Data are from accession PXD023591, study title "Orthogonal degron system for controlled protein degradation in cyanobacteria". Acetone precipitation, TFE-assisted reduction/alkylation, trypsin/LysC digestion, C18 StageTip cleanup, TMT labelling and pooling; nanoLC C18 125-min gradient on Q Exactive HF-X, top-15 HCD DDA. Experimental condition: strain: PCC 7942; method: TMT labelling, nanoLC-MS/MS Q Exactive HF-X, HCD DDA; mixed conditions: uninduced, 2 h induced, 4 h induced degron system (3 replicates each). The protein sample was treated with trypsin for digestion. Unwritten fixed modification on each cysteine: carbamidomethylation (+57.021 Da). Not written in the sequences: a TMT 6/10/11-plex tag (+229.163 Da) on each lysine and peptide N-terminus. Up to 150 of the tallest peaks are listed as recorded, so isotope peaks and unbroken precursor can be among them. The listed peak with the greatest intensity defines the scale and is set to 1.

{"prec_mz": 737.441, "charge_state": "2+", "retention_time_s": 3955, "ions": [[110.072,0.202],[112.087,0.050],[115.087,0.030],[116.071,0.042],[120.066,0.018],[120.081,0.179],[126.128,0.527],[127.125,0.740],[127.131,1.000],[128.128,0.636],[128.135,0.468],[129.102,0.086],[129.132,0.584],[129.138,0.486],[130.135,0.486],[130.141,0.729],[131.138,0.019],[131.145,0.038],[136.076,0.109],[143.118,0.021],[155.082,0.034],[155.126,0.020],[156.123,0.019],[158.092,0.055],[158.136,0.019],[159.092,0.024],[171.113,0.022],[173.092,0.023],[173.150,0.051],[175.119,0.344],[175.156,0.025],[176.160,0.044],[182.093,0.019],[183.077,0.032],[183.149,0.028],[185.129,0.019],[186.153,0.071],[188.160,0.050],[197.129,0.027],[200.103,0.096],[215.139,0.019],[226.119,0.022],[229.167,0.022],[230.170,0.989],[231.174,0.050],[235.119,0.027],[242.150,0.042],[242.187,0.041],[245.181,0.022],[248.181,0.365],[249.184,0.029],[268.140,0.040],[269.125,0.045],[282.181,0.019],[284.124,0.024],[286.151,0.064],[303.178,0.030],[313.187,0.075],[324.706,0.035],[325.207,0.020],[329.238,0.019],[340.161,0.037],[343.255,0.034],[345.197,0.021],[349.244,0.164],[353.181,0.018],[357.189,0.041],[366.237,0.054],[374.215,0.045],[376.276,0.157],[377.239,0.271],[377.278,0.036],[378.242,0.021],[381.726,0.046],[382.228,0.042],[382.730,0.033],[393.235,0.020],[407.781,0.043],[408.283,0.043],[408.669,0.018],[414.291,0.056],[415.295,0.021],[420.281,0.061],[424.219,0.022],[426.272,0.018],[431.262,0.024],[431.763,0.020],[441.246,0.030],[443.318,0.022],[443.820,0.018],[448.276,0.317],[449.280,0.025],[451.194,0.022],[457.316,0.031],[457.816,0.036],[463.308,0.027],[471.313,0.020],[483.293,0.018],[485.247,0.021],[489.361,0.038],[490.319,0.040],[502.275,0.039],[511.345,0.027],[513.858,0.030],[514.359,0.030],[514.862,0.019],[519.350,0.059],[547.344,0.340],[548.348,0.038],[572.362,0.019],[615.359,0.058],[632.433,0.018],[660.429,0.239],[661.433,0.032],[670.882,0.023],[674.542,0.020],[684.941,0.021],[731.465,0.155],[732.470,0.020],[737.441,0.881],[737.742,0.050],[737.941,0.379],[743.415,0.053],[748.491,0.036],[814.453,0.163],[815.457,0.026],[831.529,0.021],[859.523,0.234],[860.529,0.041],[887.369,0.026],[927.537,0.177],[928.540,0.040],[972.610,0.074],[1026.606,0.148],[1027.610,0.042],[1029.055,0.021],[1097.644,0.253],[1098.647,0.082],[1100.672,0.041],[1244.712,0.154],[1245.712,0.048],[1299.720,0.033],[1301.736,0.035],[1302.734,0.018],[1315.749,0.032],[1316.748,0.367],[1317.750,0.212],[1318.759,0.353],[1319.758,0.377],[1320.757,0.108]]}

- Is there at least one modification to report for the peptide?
  The answer is no.

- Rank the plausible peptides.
  FAVIAQLQAQR - firm

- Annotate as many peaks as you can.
  175.119 y1
303.178 y2
374.215 y3
502.275 y4
615.359 y5
743.415 y6
814.453 y7
927.537 y8
1026.606 y9
1097.644 y10
377.239 b1
448.276 b2
547.344 b3
660.429 b4
731.465 b5
859.523 b6
972.610 b7
1100.672 b8
158.092 y1-NH3
286.151 y2-NH3
357.189 y3-NH3
485.247 y4-NH3
349.244 a1
420.281 a2
519.350 a3
632.433 a4
831.529 a6
737.441 prec 2+
143.118 AV-CO internal
171.113 AV internal
185.129 IA internal
200.103 AQ internal
242.150 QL internal
313.187 IAQ internal
426.272 IAQL internal
441.246 AQLQ internal
112.087 R-NH3 immonium
120.081 F immonium
230.170 intact tag
126.128 reporter ion
127.125 reporter ion
127.131 reporter ion
128.128 reporter ion
128.135 reporter ion
129.132 reporter ion
129.138 reporter ion
130.135 reporter ion
130.141 reporter ion
131.138 reporter ion
131.145 reporter ion
231.174 intact tag M+1
378.242 b1 M+1
449.280 b2 M+1
548.348 b3 M+1
661.433 b4 M+1
732.470 b5 M+1
737.941 prec 2+ M+1
815.457 y7 M+1
860.529 b6 M+1
928.540 y8 M+1
1027.610 y9 M+1
1098.647 y10 M+1

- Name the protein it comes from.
  5'-nucleotidase (Synpcc7942_0770, Q31Q67), residues 484 to 494; it is shared, with other genes numbering 1.

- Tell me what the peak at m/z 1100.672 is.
  The ion observed at m/z 1100.672 is b8. It represents the first 8 residues (FAVIAQLQ), charge 1+.

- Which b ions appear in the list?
  b1, b2, b3, b4, b5, b6, b7 and b8.

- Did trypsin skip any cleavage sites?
  No missed cleavages.